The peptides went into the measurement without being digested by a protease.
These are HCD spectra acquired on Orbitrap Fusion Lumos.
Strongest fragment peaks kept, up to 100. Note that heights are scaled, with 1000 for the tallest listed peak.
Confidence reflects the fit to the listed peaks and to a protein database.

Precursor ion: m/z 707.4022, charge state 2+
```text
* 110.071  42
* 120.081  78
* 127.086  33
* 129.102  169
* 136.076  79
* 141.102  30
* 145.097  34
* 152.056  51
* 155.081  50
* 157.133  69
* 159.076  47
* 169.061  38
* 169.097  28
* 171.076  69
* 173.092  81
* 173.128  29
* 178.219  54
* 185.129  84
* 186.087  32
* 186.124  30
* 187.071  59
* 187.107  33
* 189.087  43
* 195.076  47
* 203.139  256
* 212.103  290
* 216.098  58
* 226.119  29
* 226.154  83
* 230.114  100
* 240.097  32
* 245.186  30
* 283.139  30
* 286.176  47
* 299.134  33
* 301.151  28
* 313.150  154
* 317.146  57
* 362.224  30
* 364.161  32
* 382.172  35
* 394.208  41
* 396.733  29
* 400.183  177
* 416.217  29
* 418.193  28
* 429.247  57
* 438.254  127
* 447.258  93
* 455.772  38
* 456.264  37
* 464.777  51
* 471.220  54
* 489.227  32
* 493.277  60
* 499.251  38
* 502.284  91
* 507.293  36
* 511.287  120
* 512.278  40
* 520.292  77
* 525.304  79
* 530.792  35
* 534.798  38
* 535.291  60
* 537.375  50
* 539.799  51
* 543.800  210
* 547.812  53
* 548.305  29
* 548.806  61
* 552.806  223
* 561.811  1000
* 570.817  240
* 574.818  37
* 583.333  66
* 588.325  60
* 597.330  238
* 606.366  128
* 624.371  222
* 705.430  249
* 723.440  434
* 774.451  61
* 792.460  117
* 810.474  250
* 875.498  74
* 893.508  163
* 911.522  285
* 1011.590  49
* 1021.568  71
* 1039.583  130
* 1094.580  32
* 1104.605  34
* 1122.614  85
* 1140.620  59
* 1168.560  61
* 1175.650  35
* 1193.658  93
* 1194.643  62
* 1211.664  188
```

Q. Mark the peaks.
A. y2 +LA 203.139, b2 +EG 187.071, b5 +PKL 525.304, b6 +V 624.371, b7 +V 723.440, b7++ 362.224, b8 +S 810.474, b9 +T 911.522, b9++ 456.264, b10 +Q 1039.583, b10++ 520.292, b11 +T 1140.620, b11++ 570.817, b12 +A 1211.664, y2-H2O 185.129, b2-H2O 169.061, b4-H2O 394.208, b5-H2O 507.293, b6-H2O 606.366, b7-H2O 705.430, b8-H2O 792.460, b8-H2O++ 396.733, b9-H2O 893.508, b9-H2O++ 447.258, b10-H2O 1021.568, b10-H2O++ 511.287, b11-H2O 1122.614, b11-H2O++ 561.811, b12-H2O 1193.658, b12-NH3 1194.643, b12-H2O++ 597.330, a2 159.076, a10 1011.590, internal GP-CO 127.086, internal TA-CO 145.097, internal GP 155.081, internal VS-H2O 169.097, internal ST-H2O 171.076, internal TA 173.092, internal VS 187.107, internal ST 189.087, internal TQ-H2O 212.103, internal PK 226.154, internal TQ 230.114, internal QTA-H2O 283.139, internal VVS 286.176, internal STQ-H2O 299.134, internal QTA 301.151, internal STQ 317.146, internal VSTQ 416.217, internal STQT 418.193, internal PKLVV 537.375

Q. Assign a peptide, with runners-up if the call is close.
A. EGPKLVVSTQTALA
Estimated probability: 99%

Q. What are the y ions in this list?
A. y2.